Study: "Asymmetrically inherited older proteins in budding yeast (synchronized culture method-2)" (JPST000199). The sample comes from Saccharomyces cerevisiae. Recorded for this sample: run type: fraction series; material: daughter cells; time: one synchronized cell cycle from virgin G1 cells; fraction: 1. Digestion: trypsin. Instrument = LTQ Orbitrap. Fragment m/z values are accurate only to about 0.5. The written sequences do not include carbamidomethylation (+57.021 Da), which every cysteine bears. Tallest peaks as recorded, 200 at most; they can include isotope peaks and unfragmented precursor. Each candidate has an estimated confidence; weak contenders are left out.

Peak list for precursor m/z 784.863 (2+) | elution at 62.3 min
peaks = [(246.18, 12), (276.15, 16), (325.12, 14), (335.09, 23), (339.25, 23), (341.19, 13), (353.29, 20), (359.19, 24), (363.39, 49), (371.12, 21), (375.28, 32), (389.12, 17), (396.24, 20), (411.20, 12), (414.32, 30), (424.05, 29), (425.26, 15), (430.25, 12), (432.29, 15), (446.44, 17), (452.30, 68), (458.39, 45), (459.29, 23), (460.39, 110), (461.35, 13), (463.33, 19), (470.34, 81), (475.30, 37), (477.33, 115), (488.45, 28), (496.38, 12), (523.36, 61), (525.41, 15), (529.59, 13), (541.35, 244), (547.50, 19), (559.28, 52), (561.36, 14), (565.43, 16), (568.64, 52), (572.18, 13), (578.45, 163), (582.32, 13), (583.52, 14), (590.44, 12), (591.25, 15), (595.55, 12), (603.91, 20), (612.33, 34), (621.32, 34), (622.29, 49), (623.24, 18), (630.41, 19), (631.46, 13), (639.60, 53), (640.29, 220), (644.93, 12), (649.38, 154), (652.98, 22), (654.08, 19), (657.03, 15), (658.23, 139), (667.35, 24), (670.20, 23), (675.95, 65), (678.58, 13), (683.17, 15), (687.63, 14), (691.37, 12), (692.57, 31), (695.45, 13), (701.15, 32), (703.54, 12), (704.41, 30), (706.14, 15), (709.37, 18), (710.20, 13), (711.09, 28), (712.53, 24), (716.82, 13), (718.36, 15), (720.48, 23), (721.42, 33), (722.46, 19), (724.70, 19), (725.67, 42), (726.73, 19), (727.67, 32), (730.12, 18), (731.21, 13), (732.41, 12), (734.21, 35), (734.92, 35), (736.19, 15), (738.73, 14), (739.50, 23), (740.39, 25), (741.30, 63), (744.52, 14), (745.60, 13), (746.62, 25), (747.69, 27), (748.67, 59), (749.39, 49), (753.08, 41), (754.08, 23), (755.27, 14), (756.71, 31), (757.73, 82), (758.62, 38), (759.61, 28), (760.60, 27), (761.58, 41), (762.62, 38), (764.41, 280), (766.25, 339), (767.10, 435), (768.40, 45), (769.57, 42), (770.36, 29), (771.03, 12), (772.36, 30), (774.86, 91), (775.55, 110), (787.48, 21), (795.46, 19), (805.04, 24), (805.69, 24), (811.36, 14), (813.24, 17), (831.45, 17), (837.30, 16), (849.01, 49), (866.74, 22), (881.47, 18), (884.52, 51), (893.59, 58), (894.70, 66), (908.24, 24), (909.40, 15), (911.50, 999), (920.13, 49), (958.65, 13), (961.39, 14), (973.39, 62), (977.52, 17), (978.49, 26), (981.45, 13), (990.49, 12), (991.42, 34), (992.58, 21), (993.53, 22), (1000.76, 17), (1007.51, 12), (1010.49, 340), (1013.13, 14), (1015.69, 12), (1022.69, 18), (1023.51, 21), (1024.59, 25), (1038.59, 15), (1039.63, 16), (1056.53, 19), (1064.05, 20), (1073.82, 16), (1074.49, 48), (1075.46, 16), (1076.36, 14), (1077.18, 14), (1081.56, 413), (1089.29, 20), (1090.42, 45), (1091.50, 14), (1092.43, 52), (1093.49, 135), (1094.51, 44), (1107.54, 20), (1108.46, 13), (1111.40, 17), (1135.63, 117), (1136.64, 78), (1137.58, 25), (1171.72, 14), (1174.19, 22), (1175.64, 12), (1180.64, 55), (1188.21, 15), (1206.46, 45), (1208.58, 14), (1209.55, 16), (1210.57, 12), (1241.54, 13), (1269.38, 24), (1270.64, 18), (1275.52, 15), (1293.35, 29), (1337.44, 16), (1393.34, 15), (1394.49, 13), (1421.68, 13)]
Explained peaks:
y3 363.39
y4 477.33
y5 578.45
y6 649.38
y7 764.41
y8 911.50
y9 1010.49
y10 1081.56
y11 1180.64
b6 559.28
b7 658.23
b10 991.42
y9-NH3 993.53
b4-H2O 371.12
b5-H2O 470.34
b7-H2O 640.29
b8-H2O 787.48
b10-H2O 973.39
b11-H2O 1074.49
a5 or y4-NH3 460.39
b6-H2O or y10²⁺ 541.35
b11-H2O iso1 1075.46
Possible identities:
- EDGSVAVFDATNSTR (99%)
PTMs: none
Monoisotopic mass: 1567.7114 Da
Explained intensity: 40%
Cleavages seen: 9 of 14
Order not shown by the fragments: E1-S4, S13-R15